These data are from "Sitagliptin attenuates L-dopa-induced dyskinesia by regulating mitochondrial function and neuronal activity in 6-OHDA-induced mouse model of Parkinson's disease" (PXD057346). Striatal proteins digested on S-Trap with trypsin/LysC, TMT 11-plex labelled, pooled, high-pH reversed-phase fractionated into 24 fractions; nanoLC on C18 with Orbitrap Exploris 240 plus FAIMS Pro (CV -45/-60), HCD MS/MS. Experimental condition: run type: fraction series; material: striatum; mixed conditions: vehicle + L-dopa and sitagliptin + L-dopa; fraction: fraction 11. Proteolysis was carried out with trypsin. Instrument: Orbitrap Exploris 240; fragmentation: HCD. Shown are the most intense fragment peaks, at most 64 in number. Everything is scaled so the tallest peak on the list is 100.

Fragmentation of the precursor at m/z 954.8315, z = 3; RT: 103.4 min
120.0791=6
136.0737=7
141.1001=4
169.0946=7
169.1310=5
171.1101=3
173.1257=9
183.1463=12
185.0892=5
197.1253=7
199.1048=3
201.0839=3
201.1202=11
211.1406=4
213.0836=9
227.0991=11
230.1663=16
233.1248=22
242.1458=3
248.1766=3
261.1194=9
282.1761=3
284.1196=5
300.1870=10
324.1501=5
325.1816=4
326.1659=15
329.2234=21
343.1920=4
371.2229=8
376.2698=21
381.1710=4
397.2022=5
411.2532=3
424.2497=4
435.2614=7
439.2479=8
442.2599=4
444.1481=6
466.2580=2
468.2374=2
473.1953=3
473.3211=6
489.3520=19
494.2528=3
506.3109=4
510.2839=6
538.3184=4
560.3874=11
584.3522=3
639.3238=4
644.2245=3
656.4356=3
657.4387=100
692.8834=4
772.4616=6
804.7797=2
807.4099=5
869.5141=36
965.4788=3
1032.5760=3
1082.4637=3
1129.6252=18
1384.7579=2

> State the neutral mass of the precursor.
M = (m/z − 1.00728) × 3 = 2861.473 Da.

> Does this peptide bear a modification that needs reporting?
Yes, the peptide is modified: carbamidomethylation on C12 and a TMT 6/10/11-plex tag on K25.

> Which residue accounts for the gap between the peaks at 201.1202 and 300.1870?
The separation is 99.0668, consistent with valine (V) at residue mass 99.0684.

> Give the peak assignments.
y1 376.2698
y2 489.3520
y3 560.3874
y4 657.4387
y4(2+) 329.2234
y5 772.4616
y6 869.5141
y6(2+) 435.2614
y7 1032.5760
y8 1129.6252
b2 201.1202
b3 300.1870
b4 371.2229
b5 442.2599
b3-18 282.1761
b5-18 424.2497
a2 173.1257
internal AP-28 141.1001
internal AP 169.0946
internal PV-28 169.1310
internal VA 171.1101
internal PI-28 183.1463
internal PD-28 185.0892
internal PV 197.1253
internal PE-28 199.1048
internal AE 201.0839
internal PI 211.1406
internal PD 213.0836
internal PE 227.0991
internal PY-28 233.1248
internal VAA 242.1458
internal PY 261.1194
internal GPE 284.1196
internal PEP 324.1501
internal PVE 326.1659
internal GPEP 381.1710
internal APVE 397.2022
internal PVEI 439.2479
internal EC(+57.02)GP 444.1481
internal PYPD 473.1953
internal PDPAL 494.2528
internal PVEIA 510.2839
internal PVEIAE 639.3238
imm(Y) 136.0737
whole tag 230.1663

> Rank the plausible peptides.
1. SLVAAPVEIAEC(+57.02)GPEPIPYPDPALK(+229.16) - firm, 99%

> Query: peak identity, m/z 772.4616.
m/z 772.4616 is identified as y5, representing the last 5 residues (DPALK), charge 1+.